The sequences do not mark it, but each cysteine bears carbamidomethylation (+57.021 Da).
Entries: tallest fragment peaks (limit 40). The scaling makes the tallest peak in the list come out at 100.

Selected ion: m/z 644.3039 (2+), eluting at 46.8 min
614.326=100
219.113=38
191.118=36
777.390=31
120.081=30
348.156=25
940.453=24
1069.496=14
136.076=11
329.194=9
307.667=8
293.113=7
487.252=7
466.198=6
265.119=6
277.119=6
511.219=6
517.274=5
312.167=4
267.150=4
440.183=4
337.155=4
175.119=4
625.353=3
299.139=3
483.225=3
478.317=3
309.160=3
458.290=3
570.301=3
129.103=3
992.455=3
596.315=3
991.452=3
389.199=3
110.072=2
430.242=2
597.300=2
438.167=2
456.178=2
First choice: AFEYYPSTPGR
Confidence: secure
Mods: none; Share of listed intensity explained: 89%; Cleavages seen: 8 of 10; Source protein: Filamin-B (FLNB, O75369); Protein's organism: Homo sapiens; Precursor neutral mass: 1286.593 Da
Annotation: {"F immonium": 120.081, "Y immonium": 136.076, "y1": 175.119, "a2": 191.118, "b2": 219.113, "EY-CO internal": 265.119, "FE internal": 277.119, "EY internal": 293.113, "y6++": 307.667, "y3-NH3": 312.167, "y3": 329.194, "b3": 348.156, "y7++": 389.199, "y4": 430.242, "EYY-H2O internal": 438.167, "FEY internal": 440.183, "EYY internal": 456.178, "a4": 483.225, "b4": 511.219, "y5": 517.274, "y6-H2O": 596.315, "y6-NH3": 597.300, "y6": 614.326, "y7": 777.390, "y8": 940.453, "y9": 1069.496}

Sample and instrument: The sample was prepared from Homo sapiens. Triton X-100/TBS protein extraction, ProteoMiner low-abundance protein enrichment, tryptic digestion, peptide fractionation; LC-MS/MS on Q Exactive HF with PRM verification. Sample conditions: material: bladder tissue; method: LC-MS/MS, Q Exactive HF. Ions fragmented via HCD.